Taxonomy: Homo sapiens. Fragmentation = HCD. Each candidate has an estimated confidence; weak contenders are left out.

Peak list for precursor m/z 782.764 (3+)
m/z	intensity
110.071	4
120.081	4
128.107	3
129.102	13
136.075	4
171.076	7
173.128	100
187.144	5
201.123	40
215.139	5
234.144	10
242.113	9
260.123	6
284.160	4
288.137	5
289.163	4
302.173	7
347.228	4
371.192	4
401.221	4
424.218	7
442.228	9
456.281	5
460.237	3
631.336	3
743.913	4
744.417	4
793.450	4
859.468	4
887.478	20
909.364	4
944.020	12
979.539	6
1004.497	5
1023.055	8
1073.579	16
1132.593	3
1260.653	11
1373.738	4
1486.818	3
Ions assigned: 234.144: y2 +SK, 347.228: y3 +I, 1004.497: y9, 1132.593: y10 +K, 1260.653: y12 +GA, 1373.738: y13 +L, 1486.818: y14 +L, 743.913: y14++, 793.450: y15++ +V, 887.478: y17++ +GM, 944.020: y18++ +L, 979.539: y19++ +A, 1023.055: y20++ +S, 1073.579: y21++ +T, 201.123: b2 +SI, 302.173: b3 +T, 460.237: b5 +SA, 129.102: y1-H2O, 284.160: b3-H2O, 371.192: b4-H2O, 442.228: b5-H2O, 173.128: a2, 187.144: int IT-CO, 215.139: int IT, 242.113: int TSA-H2O, 260.123: int TSA, 288.137: int GMV, 401.221: int LGMV, 744.417: y14++ 13C
Call: SITSALGMVLLGAKDNTAQQISK
Certainty: 0.99
Modified residues: none
Calculated mass: 2345.2624 Da
Explained intensity: 87%
Stretches of unproven order: S1-I2, G7-M8, G12-A13, D15-Q20, S22-K23